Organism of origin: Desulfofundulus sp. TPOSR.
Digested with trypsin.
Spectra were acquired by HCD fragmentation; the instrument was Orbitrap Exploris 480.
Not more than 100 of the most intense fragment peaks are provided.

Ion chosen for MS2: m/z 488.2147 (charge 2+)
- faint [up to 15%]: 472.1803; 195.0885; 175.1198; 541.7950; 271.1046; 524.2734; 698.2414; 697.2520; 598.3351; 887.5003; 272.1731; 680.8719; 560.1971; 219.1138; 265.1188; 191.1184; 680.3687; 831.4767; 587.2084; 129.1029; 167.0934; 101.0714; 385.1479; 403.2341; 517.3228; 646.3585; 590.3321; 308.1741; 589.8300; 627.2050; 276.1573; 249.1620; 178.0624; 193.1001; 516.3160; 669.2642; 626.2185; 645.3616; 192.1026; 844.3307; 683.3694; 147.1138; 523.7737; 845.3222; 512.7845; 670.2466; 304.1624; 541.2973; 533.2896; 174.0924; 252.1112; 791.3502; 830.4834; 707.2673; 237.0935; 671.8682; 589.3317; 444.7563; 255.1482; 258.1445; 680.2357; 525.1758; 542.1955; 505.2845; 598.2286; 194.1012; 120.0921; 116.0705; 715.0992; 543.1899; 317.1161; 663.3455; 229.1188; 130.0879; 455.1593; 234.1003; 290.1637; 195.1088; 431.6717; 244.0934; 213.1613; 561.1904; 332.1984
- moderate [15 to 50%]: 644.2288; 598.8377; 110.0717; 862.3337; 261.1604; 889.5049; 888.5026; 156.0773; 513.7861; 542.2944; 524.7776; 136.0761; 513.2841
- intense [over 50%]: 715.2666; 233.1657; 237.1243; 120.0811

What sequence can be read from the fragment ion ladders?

The precursor's neutral mass is 974.415 Da, given m/z 488.2147 and charge 2+.

y series from the C-terminal end, starting value H2O + H+ (19.018):
y1 156.0773: +137.0595 = H
y2 271.1046: +115.0273 = D
y3 385.1479: +114.0433 = N
y4 472.1803: +87.0324 = S
y5 587.2084: +115.0281 = D
y6 644.2288: +57.0204 = G
y7 715.2666: +71.0378 = A
y8 862.3337: +147.0671 = F
Beyond the last y ion, up to the whole peptide (MH+): 113.09 = L/I

b ions, from the N-terminus, starting at a proton (1.007):
b2 261.1604: +260.1531 = perhaps F + L/I (order unknown)
b3 332.1984: +71.0380 = A

The spectrum is assigned to IFAGDSNDH, calculated mass 974.409 Da. Caveat: nothing in these steps tells L from I.

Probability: 99%
Ions assigned: 110.0717: imm H, 120.0811: imm F, 156.0773: y1, 191.1184: internal FA-28, 219.1138: internal FA, 233.1657: a2, 244.0934: internal AGD, 261.1604: b2, 271.1046: y2, 332.1984: b3, 385.1479: y3, 431.6717: y8(2+), 472.1803: y4, 587.2084: y5, 626.2185: y6-18, 627.2050: y6-17, 644.2288: y6, 697.2520: y7-18, 698.2414: y7-17, 715.2666: y7, 844.3307: y8-18, 862.3337: y8
Probably co-isolated: TYIGHGGKEIVER (3+, m/z 486.93): 175.1198: y1, 265.1188: b2, 304.1624: y2, 403.2341: y3, 516.3160: y4, 645.3616: y5, 887.5003: y8